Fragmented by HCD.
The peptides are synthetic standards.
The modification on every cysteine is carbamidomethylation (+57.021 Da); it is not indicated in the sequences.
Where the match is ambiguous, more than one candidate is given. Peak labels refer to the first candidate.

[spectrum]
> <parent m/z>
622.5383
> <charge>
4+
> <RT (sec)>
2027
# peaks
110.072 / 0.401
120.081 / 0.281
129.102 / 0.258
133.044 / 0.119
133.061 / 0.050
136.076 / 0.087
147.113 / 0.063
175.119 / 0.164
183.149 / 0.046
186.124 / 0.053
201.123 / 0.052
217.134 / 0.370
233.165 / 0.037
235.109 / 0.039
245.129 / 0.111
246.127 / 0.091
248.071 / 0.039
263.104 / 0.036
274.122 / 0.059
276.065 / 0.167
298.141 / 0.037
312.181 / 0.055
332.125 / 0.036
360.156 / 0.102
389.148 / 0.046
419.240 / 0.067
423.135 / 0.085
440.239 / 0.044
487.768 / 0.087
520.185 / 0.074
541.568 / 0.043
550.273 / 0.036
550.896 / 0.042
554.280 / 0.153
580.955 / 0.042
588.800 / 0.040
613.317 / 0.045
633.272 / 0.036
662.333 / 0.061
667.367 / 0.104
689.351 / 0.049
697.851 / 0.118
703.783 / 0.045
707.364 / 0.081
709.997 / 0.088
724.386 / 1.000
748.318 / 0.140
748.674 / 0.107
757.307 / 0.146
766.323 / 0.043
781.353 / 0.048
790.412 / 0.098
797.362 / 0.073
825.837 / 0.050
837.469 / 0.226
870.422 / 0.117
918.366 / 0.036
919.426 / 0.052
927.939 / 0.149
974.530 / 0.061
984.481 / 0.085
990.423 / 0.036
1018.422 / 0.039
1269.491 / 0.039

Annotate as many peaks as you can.
- y1, 175.119
- y2, 312.181
- y3, 440.239
- y4, 554.280
- y5, 667.367
- y6, 724.386
- y7, 837.469
- y7++, 419.240
- y8, 974.530
- y8++, 487.768
- y10++, 588.800
- y11++, 662.333
- y12++, 697.851
- y14++, 790.412
- y15++, 870.422
- y16++, 927.939
- y17++, 984.481
- y18+++, 709.997
- y20+++, 797.362
- b2, 245.129
- b3, 360.156
- b4, 520.185
- b5, 633.272
- b13++, 757.307
- b14++, 825.837
- b14+++, 550.896
- y6-NH3, 707.364
- y16-NH3++, 919.426
- a2, 217.134
- internal GK, 186.124
- internal FS, 235.109
- internal CI-CO, 246.127
- internal DC-CO, 248.071
- internal FD, 263.104
- internal CI, 274.122
- internal DC, 276.065
- internal DCI, 389.148
- internal FDC, 423.135
- Imm-H, 110.072
- Imm-F, 120.081
- Imm-C(cam), 133.044

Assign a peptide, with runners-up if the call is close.
PFDCIDCGKAFSDHIGLNQHR 99%

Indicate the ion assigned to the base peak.
mz=724.386; ion=y6; description=the last 6 residues (GLNQHR), charge 1+

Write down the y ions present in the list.
y1, y2, y3, y4, y5, y6, y7, y8, y10, y11, y12, y14, y15, y16, y17, y18 and y20.

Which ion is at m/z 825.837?
What appears at m/z 825.837 is b14++, namely the first 14 residues (PFDCIDCGKAFSDH), charge 2+.

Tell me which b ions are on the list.
b2, b3, b4, b5, b13 and b14.